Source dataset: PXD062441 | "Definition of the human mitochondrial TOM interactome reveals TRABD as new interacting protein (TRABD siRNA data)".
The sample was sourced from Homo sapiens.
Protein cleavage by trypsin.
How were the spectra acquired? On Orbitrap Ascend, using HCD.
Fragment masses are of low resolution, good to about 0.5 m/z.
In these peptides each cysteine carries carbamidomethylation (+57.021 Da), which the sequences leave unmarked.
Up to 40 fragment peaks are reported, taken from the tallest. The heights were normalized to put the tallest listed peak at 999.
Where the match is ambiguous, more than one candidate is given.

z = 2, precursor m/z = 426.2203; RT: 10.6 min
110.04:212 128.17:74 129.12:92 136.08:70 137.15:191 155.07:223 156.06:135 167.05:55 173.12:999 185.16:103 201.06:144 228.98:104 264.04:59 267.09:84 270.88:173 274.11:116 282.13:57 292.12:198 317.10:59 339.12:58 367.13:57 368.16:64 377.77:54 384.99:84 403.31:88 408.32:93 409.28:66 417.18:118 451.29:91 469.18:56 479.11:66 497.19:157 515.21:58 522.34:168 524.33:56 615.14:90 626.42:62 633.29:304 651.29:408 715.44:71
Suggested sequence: SLETEHK[+8.0142]
Probability correct: 99%
Also possible: none in contention
Mods: a heavy SILAC label on K7; Mass error: -1.8 ppm; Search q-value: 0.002; Protein: Dolichyl-diphosphooligosaccharide--protein glycosyltransferase subunit 1 (RPN1, P04843); Residues: 518-524; Taxon: Homo sapiens; Observed mass: 850.426 Da
Assigned peaks: 155.07 = y1, 292.12 = y2, 522.34 = y4, 651.29 = y5, 201.06 = b2, 137.15 = y1-18, 274.11 = y2-18, 633.29 = y5-18, 317.10 = y5-18^2, 173.12 = a2, 417.18 = precursor-18^2, 110.04 = imm. H